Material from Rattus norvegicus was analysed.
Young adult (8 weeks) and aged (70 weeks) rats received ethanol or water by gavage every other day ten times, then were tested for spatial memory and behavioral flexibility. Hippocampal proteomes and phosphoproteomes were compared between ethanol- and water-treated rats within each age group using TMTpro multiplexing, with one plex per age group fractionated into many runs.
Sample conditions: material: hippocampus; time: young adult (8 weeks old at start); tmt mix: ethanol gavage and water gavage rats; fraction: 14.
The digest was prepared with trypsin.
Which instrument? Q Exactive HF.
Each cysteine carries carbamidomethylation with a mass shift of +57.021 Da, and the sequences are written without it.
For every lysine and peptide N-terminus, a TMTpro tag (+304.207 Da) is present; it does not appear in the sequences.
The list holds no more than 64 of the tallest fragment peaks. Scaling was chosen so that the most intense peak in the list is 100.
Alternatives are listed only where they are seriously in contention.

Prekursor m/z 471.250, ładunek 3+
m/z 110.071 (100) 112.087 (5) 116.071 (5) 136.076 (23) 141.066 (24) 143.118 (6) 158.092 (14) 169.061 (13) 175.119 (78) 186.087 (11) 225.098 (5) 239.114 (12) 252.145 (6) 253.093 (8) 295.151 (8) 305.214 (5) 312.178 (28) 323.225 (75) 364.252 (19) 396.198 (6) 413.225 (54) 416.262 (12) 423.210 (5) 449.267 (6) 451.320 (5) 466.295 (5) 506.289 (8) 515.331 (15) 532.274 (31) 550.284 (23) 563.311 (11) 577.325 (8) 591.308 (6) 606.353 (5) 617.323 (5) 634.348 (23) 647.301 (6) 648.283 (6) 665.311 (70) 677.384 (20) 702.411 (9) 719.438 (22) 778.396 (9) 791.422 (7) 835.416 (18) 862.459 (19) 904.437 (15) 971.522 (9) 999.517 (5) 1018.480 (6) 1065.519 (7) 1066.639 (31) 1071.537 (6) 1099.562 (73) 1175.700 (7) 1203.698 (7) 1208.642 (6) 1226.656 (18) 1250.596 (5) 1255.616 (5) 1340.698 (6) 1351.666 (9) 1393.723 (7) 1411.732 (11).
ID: ANSGLDHTHR
Chance of being right: 99%
Formula: C52[13C]7H95N19[15N]2O19 | Calculated mass: 1410.7289 Da | Share of listed intensity explained: 54% | Source protein: Choline transporter-like protein 1 (Slc44a1, Q8VII6) | Position in protein: 79-88 | Cleavage: one end was not made by the enzyme
Labelled peaks:
110.071: Imm-H
175.119: y1
665.311: y5
413.225: y3
532.274: y4-18
312.178: y2
634.348: b4
550.284: y4
862.459: b6
835.416: y7
904.437: y8-18
158.092: y1-17
239.114: HT internal
1411.732: p
971.522: a7
778.396: y6
295.151: y2-17
577.325: b3
253.093: DH internal
396.198: y3-17
1018.480: y9-18
648.283: y5-17
647.301: y5-18
112.087: Imm-R-17
225.098: DH-28 internal
305.214: whole tag
617.323: b4-17
606.353: a4
999.517: b7